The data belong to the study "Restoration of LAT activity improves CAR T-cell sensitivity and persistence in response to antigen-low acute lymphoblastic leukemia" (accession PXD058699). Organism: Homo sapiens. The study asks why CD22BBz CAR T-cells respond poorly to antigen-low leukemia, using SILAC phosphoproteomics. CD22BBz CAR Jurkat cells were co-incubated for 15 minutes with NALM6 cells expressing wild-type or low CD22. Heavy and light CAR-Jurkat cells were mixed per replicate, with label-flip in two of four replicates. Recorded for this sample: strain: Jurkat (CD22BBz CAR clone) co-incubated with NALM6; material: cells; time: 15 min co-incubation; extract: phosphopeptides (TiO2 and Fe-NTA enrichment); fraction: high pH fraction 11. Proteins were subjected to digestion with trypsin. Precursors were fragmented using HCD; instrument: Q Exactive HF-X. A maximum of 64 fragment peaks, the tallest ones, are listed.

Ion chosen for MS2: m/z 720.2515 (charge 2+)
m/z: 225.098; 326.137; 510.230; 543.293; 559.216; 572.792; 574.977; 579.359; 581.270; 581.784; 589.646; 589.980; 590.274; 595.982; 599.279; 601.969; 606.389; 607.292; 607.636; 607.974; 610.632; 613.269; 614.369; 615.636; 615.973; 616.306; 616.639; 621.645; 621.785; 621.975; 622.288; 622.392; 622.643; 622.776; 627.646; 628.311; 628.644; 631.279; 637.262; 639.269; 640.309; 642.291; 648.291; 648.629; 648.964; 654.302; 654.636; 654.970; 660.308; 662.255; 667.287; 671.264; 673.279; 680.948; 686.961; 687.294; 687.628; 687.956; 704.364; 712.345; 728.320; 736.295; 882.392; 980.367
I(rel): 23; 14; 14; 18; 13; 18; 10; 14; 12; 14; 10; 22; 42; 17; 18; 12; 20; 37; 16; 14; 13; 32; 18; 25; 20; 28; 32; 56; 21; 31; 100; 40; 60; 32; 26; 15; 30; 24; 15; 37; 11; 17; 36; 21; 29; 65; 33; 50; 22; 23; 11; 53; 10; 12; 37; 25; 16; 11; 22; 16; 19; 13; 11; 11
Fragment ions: 225.098 -> b2; 510.230 -> y4; 559.216 -> y9-H3PO4++; 607.292 -> y5; 671.264 -> precursor-H3PO4++; 980.367 -> y8-H3PO4
Suggested sequence: HSHS(ph)HS(ph)PM(ox)STR
Certainty: 90%
Bond coverage: 3 of 10
Protein match: Transformer-2 protein homolog beta (TRA2B, P62995)
Organism: Homo sapiens